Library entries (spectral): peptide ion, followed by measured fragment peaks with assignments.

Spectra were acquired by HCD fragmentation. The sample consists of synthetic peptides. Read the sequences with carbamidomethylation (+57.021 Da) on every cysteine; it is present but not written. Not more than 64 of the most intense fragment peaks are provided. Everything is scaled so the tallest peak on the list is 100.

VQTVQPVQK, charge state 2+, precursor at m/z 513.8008
[117.1026, 33]
[129.1026, 24] (y1-H2O)
[130.0868, 3] (y1-NH3)
[147.1133, 8] (y1)
[169.1339, 3]
[173.1290, 3] (int(TV-CO))
[175.1193, 2]
[183.1134, 3] (int(TV-H2O))
[194.0815, 8]
[200.1399, 6] (a2)
[201.1238, 4] (int(TV))
[211.1081, 32] (b2-NH3)
[212.1058, 3]
[228.1347, 63] (b2)
[230.1140, 3] (int(QT))
[240.1344, 3]
[242.1868, 9]
[256.1658, 4]
[257.1614, 8] (y2-H2O)
[258.1449, 12] (y2-NH3)
[266.1504, 4]
[275.1720, 15] (y2)
[285.1563, 2]
[294.1453, 6]
[311.1720, 13] (b3-H2O)
[312.1547, 4] (b3-NH3)
[325.1877, 22] (int(VQP))
[329.1904, 60]
[341.2551, 7]
[343.2000, 3]
[365.2193, 2]
[369.2505, 3]
[374.2409, 3] (y3)
[382.2474, 2]
[392.7383, 5]
[410.2412, 5] (b4-H2O)
[422.2044, 4]
[426.2365, 2] (int(TVQP))
[439.2300, 3]
[440.2148, 3]
[444.2211, 3]
[446.2572, 11]
[454.2668, 4] (y4-NH3)
[455.2626, 31] (y8-H2O 2+)
[456.7859, 6]
[457.2950, 3]
[471.2935, 100] (y4)
[487.7711, 3]
[496.2840, 7]
[504.7975, 5] (precursor-H2O 2+)
[521.2730, 2]
[525.3041, 3]
[572.3170, 5]
[581.3422, 10]
[582.3277, 21] (y5-NH3)
[599.3529, 10] (y5)
[653.3640, 2] (b6)
[679.4528, 2]
[685.4008, 8]
[697.4640, 3]
[698.4211, 13] (y6)
[784.4702, 9]
[799.4691, 63] (y7)
[910.5029, 9] (y8-NH3)
Probability correct: 0.99